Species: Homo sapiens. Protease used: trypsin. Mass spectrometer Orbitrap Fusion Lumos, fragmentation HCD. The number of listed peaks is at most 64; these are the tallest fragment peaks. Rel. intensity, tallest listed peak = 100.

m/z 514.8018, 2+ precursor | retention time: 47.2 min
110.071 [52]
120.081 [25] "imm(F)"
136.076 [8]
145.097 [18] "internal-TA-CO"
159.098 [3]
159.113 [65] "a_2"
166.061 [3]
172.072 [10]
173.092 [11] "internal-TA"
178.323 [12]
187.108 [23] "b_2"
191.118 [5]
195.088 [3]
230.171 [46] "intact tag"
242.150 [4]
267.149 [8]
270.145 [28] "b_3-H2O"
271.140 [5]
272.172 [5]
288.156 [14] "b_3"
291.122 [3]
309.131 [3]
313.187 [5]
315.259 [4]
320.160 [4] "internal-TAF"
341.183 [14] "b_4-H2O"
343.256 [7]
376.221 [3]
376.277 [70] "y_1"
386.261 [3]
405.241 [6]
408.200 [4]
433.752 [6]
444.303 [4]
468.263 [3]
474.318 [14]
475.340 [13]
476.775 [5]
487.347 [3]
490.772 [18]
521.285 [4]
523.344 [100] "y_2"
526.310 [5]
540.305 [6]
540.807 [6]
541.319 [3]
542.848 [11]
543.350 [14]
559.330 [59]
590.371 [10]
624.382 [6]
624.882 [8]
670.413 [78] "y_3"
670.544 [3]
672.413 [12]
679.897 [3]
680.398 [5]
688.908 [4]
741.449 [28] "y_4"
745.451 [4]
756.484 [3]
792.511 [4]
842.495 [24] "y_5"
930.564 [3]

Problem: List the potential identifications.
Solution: SVTAFFK(tmt) (98%)

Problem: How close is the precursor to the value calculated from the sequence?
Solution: That is an error of -1.4 ppm, since the calculated m/z is 514.8025.